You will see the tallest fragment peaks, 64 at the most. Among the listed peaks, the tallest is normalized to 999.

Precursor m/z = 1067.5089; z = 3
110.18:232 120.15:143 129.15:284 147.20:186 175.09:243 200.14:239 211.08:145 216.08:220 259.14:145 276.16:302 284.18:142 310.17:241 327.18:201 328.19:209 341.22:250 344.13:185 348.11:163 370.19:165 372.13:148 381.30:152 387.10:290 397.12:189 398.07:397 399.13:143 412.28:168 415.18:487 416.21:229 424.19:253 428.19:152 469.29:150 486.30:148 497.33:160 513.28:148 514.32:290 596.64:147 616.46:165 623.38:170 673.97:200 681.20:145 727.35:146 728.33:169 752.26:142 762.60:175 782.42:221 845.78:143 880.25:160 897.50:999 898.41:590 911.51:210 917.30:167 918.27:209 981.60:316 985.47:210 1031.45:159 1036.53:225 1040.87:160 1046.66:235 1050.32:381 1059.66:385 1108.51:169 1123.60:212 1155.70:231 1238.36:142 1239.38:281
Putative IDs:
  SGAQAVC[Carbamidomethyl]FAPDKPQADVINHLTGEAM[Oxidation]AETR [90%]
Mods: carbamidomethylation on C7 and oxidation on M26
Molecular formula: C134H214N40O47S2
Theoretical neutral mass: 3199.5026 Da
Precursor error: +0.7 ppm
Share of listed intensity explained: 30%
Bonds covered: 11 of 29
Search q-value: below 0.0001
Precursor neutral mass: 3199.505 Da
Order not fixed by the main ion series: S1-A3, C7-N19, H20-L21, E24-A25, M26-E28
Explained peaks: 110.18 [H immonium] | 120.15 [F immonium] | 175.09 [y1] | 216.08 [b3] | 259.14 [y2-NH3] | 276.16 [y2] | 344.13 [b4] | 397.12 [b5-H2O] | 398.07 [b5-NH3] | 399.13 [b5-NH3 isotope] | 412.28 [y7++] | 415.18 [b5] | 486.30 [a6] | 514.32 [b6] | 616.46 [y11++] | 623.38 [y5] | 880.25 [y8] | 981.60 [y9] | 985.47 [b19++ or y18++]

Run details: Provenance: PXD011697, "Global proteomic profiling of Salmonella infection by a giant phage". The sample was taken from Salmonella phage SPN3US. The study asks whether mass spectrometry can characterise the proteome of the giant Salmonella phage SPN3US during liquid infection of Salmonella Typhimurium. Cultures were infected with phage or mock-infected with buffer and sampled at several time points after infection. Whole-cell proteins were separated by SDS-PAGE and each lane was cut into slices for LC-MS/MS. Peptides were generated by digestion with trypsin. The spectra were recorded on Orbitrap Fusion Lumos. Fragment tolerance: 0.5 m/z.